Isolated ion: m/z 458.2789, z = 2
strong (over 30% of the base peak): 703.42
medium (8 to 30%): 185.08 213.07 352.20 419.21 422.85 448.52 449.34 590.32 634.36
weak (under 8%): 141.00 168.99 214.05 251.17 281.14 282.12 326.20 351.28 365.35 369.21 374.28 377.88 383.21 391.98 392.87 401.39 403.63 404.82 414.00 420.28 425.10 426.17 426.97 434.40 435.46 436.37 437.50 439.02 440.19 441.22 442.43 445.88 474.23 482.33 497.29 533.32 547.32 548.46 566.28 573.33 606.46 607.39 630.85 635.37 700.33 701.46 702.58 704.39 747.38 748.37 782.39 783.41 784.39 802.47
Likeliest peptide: IVIGVESAK
Certainty: confident
PTMs: none
Molecular formula: C41H74N10O13
Calculated monoisotopic mass: 914.5437 Da
Mass error: -0.5 ppm
Precursor neutral mass: 914.543 Da
Residues the ladder does not order: V5-K9
Peak labels:
185.08,a2
213.07,b2
326.20,b3
352.20,y7^2
383.21,b4
449.34,p-18^2
533.32,y5
590.32,y6
703.42,y7
704.39,y7 iso1
802.47,y8

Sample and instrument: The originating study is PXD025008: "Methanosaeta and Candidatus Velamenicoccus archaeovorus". Experimental condition: run type: fraction series; organism: Methanosaeta and Candidatus Velamenicoccus archaeovorus (enrichment culture); material: cells; medium: methanogenic medium with limonene as carbon source; extract: 10 000 S pellet (10kS cells); fraction: gel slice 01. Protein digestion was performed with trypsin. Precursors were fragmented using CID; instrument: LTQ Orbitrap Velos. Expect fragment mass errors of up to 0.5 m/z.